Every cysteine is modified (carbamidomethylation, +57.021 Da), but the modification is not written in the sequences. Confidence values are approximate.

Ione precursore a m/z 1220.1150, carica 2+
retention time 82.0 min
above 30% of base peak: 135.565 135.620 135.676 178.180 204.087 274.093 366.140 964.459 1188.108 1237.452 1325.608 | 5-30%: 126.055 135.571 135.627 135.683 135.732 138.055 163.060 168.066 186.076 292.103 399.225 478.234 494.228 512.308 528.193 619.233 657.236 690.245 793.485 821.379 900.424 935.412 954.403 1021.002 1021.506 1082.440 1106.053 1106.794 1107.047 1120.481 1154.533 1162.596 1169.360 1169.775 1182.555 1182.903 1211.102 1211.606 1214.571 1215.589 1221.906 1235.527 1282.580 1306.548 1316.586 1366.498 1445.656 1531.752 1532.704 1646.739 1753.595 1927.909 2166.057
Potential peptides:
1. DIGLIPAINSPGHMDAM(ox)LVAMEK (confidence 0.45)
2. DIGLIPAINSPGHMDAMLVAM(ox)EK (confidence 0.40)
The fragments leave the site open.
Measured neutral mass: 2438.215 Da
Interpreted peaks (top candidate):
- 399.225: b4
- 478.234: y4
- 512.308: b5
- 793.485: b8
- 964.459: y18^2
- 1021.002: y19^2
- 1021.506: y19^2 M+1
- 1106.053: y21^2
- 1154.533: y10
- 1162.596: y22^2
- 1188.108: prec-CH4SO^2
- 1211.102: prec-H2O^2
- 1211.606: prec-NH3^2
- 1445.656: y13
- 1531.752: b15
- 1532.704: y14
- 1646.739: y15
- 1927.909: y18

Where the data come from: Enzyme used for proteolysis: trypsin. Note that the data were acquired on Orbitrap Fusion Lumos with HCD fragmentation.